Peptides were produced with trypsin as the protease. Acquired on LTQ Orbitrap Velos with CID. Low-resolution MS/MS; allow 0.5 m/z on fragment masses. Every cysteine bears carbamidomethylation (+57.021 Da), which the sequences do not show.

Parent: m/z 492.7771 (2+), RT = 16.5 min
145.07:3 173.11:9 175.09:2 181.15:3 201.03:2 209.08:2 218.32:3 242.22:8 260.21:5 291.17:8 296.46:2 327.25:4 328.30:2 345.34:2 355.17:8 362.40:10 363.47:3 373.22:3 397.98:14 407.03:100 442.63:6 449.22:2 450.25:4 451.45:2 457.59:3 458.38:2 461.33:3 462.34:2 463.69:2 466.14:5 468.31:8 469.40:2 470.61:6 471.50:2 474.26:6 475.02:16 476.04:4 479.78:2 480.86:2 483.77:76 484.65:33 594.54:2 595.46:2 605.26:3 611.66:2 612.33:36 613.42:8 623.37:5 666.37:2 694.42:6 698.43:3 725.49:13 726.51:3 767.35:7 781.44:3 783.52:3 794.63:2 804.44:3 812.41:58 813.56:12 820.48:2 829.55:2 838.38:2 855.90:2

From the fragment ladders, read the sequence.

The neutral mass calculated from the precursor m/z 492.7771 and charge 2+ is 983.540 Da.

y fragments, read from the C-terminus, starting with one water and one proton (19.018):
y 291.17: +272.15 = an unread stretch
y 362.40: +71.23 = A
y 612.33: +249.93 = a gap consistent with H + L/I, or S + Y
y 725.49: +113.16 = L/I
y 812.41: +86.92 = S
Remainder from the last y ion to MH+: 172.14 = a gap consistent with A + T, or D + G

b ions, from the N-terminus, starting at a proton (1.007):
b2 173.11: +172.10 = a gap consistent with A + T, or D + G
b3 260.21: +87.10 = S
b4 373.22: +113.01 = L/I
b6 623.37: +250.15 = a gap consistent with H + L/I, or S + Y
b7 694.42: +71.05 = A
b8 781.44: +87.02 = S
b9 838.38: +56.94 = G
Going from the last b ion to the whole peptide (MH+ minus water): 128.16 = K/Q

So far the sequence reads [172.10]SL[250.15]ASG(K/Q), with masses in place of the unread parts. Leu and Ile weigh the same, so both are written L.

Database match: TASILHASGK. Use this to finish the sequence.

TA weighs 172.085, for the gap of 172.10.
LH weighs 250.143, for the gap of 250.15.
The peptide's calculated mass is 983.540 Da.

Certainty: 99%
Identified fragments:
m/z 291.17: y3
m/z 362.40: y4
m/z 612.33: y6
m/z 725.49: y7
m/z 812.41: y8
m/z 407.03: y8(2+)
m/z 173.11: b2
m/z 260.21: b3
m/z 373.22: b4
m/z 623.37: b6
m/z 694.42: b7
m/z 781.44: b8
m/z 838.38: b9
m/z 397.98: y8-H2O(2+)
m/z 242.22: b3-H2O
m/z 355.17: b4-H2O
m/z 468.31: b5-H2O
m/z 605.26: b6-H2O
m/z 820.48: b9-H2O
m/z 145.07: a2
m/z 483.77: parent-H2O(2+)
m/z 363.47: y4 iso1
m/z 469.40: b5-H2O iso1
m/z 613.42: y6 iso1
m/z 726.51: y7 iso1
m/z 813.56: y8 iso1